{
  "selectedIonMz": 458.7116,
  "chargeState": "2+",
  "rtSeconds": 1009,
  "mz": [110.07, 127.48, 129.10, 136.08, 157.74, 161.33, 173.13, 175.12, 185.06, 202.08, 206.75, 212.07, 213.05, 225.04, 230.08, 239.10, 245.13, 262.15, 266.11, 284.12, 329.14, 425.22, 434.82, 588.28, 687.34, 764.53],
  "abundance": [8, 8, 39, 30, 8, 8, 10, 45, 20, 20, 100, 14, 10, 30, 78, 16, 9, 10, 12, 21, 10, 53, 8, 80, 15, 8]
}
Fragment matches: 175.12 y1 | 262.15 y2 | 425.22 y3 | 588.28 y4 | 687.34 y5 | 230.08 b2 | 329.14 b3 | 245.13 y2-NH3 | 212.07 b2-H2O | 213.05 b2-NH3 | 202.08 a2 | 136.08 immonium Y
Leading candidate: DNVYYSR
Certainty: confident, 99%
Modifications: none
Elemental formula: C40H57N11O14
Mass error: +0.0 ppm
Backbone bonds with an ion: 5 of 6
Protein's organism: Pyrococcus furiosus
Measured neutral mass: 915.409 Da

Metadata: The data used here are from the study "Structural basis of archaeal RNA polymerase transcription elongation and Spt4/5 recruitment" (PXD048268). Sampled organism(s): Pyrococcus furiosus. Sample conditions: material: His-tag affinity eluate from cell lysate; genotype: His-tagged rpoD (RNA polymerase subunit D); treatment: pulldown bait: His-tagged RNA polymerase; time: 12 hours growth; medium: half-strength SME with yeast extract, peptone, pyruvate; setting: 95 °C, anaerobic. Cleavage enzyme: trypsin. Which instrument? Q Exactive HF.